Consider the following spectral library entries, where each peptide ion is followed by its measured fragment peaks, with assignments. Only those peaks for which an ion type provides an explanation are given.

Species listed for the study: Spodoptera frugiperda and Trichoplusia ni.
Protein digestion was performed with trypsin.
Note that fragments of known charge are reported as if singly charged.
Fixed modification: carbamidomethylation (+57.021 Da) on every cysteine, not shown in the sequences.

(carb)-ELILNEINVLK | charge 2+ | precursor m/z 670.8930
145.061 [6] = a1
147.113 [13] = y1
173.056 [65] = b1
243.135 [4] = internal-EI
258.145 [4] = a2
260.196 [6] = y2
286.140 [87] = b2
327.204 [5] = internal-INV
357.176 [7] = internal-LNE
399.225 [31] = b3
473.310 [22] = y4
586.395 [6] = y5
715.438 [11] = y6
829.479 [56] = y7
925.536 [5] = y8-NH3
942.564 [100] = y8
1055.649 [26] = y9
Confidence: probable

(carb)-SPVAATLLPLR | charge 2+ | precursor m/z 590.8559
169.134 [21] = internal-PV-CO
175.119 [5] = y1
197.129 [16] = internal-PV
210.087 [15] = b2-H2O
228.099 [4] = b2
268.166 [11] = internal-PVA
327.164 [15] = b3
339.205 [3] = internal-PVAA
368.230 [4] = y3-NH3
385.256 [15] = y3
398.205 [11] = b4
498.342 [21] = y4
552.281 [4] = b6-H2O
611.423 [21] = y5
712.474 [50] = y6
783.511 [62] = y7
836.542 [3] = y8-H2O
854.547 [100] = y8
953.611 [18] = y9
1050.668 [22] = y10
Confidence: probable

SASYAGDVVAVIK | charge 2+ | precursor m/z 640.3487
130.086 [3] = y1-NH3
131.081 [22] = a2
136.076 [33] = Imm-Y
147.112 [6] = y1
159.077 [33] = b2
223.108 [42] = internal-SY-CO
228.098 [20] = b3-H2O
246.108 [25] = b3
251.104 [20] = internal-SY
260.198 [14] = y2
272.125 [5] = internal-GDV
359.267 [6] = y3
391.160 [6] = b4-H2O
430.304 [16] = y4
529.374 [7] = y5
628.442 [5] = y6
743.469 [6] = y7
800.490 [100] = y8
871.526 [99] = y9
1034.589 [16] = y10
1121.623 [35] = y11
Confidence: confident

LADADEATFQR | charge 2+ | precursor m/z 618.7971
157.134 [32] = a2
159.077 [7] = internal-AD-CO
175.119 [10] = y1
185.129 [21] = b2
187.072 [9] = internal-AD
245.077 [3] = internal-DE
258.109 [3] = internal-ADA
276.135 [2] = internal-FQ
286.152 [5] = y2-NH3
300.156 [27] = b3
302.099 [6] = internal-DAD
303.178 [4] = y2
316.114 [4] = internal-ADE
371.193 [2] = b4
373.137 [3] = internal-ADAD
431.143 [2] = internal-DADE
433.219 [4] = y3-NH3
450.247 [10] = y3
486.219 [2] = b5
534.270 [1] = y4-NH3
551.294 [20] = y4
605.308 [2] = y5-NH3
622.332 [36] = y5
733.362 [8] = y6-H2O
751.375 [46] = y6
848.392 [3] = y7-H2O
849.380 [3] = y7-NH3
866.401 [53] = y7
919.428 [2] = y8-H2O
937.439 [45] = y8
1034.454 [9] = y9-H2O
1052.466 [100] = y9
1105.501 [3] = y10-H2O
1123.503 [42] = y10
Confidence: confident

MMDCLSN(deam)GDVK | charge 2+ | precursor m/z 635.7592
129.102 [9] = y1-H2O
147.113 [13] = y1
235.095 [58] = a2
246.181 [15] = y2
263.089 [11] = b2
276.066 [11] = internal-DC
378.116 [13] = b3
418.231 [34] = y4
533.259 [14] = y5
620.292 [47] = y6
733.373 [13] = y7
893.403 [9] = y8
1008.430 [100] = y9
1139.470 [32] = y10
Confidence: confident

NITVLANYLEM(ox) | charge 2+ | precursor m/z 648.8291
136.076 [18] = Imm-Y
166.053 [74] = y1
173.128 [2] = internal-TV-CO
183.113 [12] = internal-TV-H2O
186.087 [3] = internal-AN
200.139 [100] = a2
201.123 [6] = internal-TV
228.134 [39] = b2
243.134 [2] = internal-LE
277.086 [78] = y2-H2O
295.096 [33] = y2
296.197 [4] = internal-ITV-H2O
299.174 [9] = internal-LAN
311.171 [54] = b3-H2O
314.207 [4] = internal-ITV
329.183 [16] = b3
349.150 [12] = internal-ANY
390.173 [3] = y3-H2O
391.196 [10] = internal-NYL
406.198 [4] = internal-YLE
408.181 [13] = y3
410.239 [30] = b4-H2O
428.250 [16] = b4
462.235 [14] = internal-LANY
520.237 [3] = internal-NYLE
541.336 [6] = b5
571.240 [11] = y4
685.280 [3] = y5
726.420 [5] = b7
872.452 [5] = b8-NH3
889.479 [26] = b8
Confidence: confident